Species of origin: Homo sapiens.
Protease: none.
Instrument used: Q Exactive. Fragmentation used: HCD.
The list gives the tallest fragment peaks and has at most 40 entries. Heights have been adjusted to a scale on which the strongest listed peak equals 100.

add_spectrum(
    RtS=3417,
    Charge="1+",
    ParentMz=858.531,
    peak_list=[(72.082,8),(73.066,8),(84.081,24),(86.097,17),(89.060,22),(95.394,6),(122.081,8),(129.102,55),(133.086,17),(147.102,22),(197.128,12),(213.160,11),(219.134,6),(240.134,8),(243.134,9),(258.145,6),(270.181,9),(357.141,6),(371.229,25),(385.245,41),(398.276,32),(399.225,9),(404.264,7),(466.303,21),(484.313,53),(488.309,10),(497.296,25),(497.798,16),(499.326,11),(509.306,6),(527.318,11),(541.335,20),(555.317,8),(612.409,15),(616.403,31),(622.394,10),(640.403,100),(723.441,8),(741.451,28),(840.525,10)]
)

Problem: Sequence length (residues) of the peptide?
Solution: It contains 8 residues.

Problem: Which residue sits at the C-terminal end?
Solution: Valine, V.

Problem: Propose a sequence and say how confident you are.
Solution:
- LEKLGVTV (firm, 99%)

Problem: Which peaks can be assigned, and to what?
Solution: [(72.082, "imm V"), (84.081, "imm K-NH3"), (86.097, "imm L/I"), (219.134, "y2"), (240.134, "internal-EK-H2O"), (243.134, "b2"), (258.145, "internal-EK"), (270.181, "internal-LGV"), (371.229, "b3"), (398.276, "internal-KLGV"), (466.303, "b4-H2O"), (484.313, "b4"), (488.309, "y5"), (541.335, "b5"), (612.409, "a6"), (616.403, "y6"), (622.394, "b6-H2O"), (640.403, "b6"), (723.441, "b7-H2O"), (741.451, "b7"), (840.525, "precursor-H2O")]